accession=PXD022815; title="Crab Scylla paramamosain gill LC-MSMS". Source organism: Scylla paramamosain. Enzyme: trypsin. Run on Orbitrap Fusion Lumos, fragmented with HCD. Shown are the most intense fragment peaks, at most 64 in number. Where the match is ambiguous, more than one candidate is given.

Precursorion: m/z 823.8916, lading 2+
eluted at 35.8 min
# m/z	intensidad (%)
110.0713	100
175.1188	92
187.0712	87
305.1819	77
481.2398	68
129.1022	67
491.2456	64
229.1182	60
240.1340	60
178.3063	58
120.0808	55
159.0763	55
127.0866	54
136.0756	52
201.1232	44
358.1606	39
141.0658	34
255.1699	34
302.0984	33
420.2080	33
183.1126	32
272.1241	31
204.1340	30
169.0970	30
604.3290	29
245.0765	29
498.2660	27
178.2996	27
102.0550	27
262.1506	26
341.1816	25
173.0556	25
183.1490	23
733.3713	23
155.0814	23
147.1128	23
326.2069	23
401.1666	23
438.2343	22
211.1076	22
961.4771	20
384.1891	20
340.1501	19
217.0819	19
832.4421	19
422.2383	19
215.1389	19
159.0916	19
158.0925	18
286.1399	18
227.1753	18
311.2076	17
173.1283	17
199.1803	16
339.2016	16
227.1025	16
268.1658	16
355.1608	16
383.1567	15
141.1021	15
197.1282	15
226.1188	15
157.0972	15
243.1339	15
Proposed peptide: GEVGDEVEVEIADTGK
Estimated probability: 0.99
Modifications: none; Precursor error: +0.2 ppm; Intensity explained: 37%; Backbone bonds with an ion: 11 of 15; From protein: Myosin heavy chain (O3P69_008208, A0AAW0T1N7); Protein's organism: Scylla paramamosain; Precursor neutral mass: 1645.769 Da; Order taken from the database: G1-E2, G4-V7
Peak annotations:
147.1128,y1
204.1340,y2
305.1819,y3
420.2080,y4
491.2456,y5
604.3290,y6
733.3713,y7
832.4421,y8
961.4771,y9
481.2398,y9++
187.0712,b2
286.1399,b3
129.1022,y1-H2O
159.0763,a2
272.1241,internal VGD
302.0984,internal GDE
340.1501,internal EVE-H2O
358.1606,internal EVE
401.1666,internal EVGD
102.0550,E immonium